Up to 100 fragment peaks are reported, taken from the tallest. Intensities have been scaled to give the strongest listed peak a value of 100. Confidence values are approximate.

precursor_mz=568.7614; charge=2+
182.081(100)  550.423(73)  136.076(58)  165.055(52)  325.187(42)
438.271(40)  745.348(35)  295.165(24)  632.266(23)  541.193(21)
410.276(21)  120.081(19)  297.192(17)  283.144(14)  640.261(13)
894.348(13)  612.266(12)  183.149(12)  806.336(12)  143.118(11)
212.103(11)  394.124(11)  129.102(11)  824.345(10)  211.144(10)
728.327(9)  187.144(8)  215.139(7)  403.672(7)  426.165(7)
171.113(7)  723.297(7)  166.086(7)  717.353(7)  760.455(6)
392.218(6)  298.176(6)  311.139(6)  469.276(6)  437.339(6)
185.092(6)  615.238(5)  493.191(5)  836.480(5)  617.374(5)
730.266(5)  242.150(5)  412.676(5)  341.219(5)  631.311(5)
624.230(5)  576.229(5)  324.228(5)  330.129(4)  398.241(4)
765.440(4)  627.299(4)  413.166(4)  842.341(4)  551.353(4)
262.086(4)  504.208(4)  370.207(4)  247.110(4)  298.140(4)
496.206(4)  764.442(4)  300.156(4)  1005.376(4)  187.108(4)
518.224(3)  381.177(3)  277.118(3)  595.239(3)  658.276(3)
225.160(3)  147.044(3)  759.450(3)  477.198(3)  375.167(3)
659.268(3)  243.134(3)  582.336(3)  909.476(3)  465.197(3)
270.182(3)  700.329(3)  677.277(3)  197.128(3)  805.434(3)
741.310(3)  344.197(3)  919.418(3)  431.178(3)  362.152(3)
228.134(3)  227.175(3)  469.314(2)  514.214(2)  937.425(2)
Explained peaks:
182.081 → y1 +Y
295.165 → y2 +L
311.139 → b2 +FY
426.165 → b3 +D
541.193 → b4 +D
640.261 → b5 +V
741.310 → b6 +T
723.297 → b6-18
824.345 → b7-18
937.425 → b8-18
283.144 → a2
612.266 → a5
330.129 → internal DDV
394.124 → internal YDD
431.178 → internal DDVT
493.191 → internal YDDV
120.081 → Imm-F
136.076 → Imm-Y
Proposed peptide: FYDDVTTLY - 99%
PTMs: none
Molecular formula: C54H73N9O18
Calculated mass: 1135.5074 Da
Precursor mass error: +0.8 ppm
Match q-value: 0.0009
Source protein: Long-chain-fatty-acid--CoA ligase 1 (ACSL1, P33121)
Protein's organism: Homo sapiens
Order taken from the database: F1-Y2

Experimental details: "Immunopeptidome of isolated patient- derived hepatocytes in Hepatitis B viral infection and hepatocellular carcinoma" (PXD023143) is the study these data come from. The specimen is from Homo sapiens. Experimental condition: extract: HLA-I bound peptides (immunoprecipitation). No enzymatic digestion preceded the measurement of these peptides. The instrument in this experiment was Orbitrap Fusion Lumos; ions were fragmented by HCD.